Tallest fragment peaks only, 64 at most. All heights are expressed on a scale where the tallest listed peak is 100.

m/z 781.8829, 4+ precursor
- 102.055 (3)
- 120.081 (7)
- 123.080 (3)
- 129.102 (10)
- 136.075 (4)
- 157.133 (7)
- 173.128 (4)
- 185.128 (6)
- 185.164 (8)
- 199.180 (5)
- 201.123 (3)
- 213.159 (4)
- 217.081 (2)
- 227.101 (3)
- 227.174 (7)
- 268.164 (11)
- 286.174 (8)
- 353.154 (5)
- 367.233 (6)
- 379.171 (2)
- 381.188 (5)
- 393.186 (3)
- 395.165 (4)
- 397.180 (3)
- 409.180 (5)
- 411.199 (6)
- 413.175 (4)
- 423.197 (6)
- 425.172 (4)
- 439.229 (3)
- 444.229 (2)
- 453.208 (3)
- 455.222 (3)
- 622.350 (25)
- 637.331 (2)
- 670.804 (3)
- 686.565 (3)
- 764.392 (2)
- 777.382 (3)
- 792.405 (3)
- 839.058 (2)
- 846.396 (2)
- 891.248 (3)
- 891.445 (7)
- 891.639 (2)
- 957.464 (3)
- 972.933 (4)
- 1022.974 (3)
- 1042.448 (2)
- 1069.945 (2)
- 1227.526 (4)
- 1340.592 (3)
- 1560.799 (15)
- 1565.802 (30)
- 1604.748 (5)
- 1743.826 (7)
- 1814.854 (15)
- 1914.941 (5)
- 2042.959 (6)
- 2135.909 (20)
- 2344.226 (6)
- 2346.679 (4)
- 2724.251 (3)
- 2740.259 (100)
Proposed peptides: no reliable match
Neutral mass: 3123.502 Da

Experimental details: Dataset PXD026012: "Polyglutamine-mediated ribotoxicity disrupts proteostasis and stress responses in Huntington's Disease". The study covers Homo sapiens and Mus musculus. The study asks how polyglutamine-expanded huntingtin disrupts translation, leading to ribosome pausing, collisions and eIF5A depletion in Huntington's disease models. Proteomics was done on isolated polysomes, including RNase-digested polysomes, and on detergent-resistant aggregate fractions from HD mouse brain and cultured cells. Sample details: method: HCD, Orbitrap MS/MS peak list (MaxQuant). The digest was prepared with trypsin. Charge deconvolution was applied to those fragments whose charge was readable.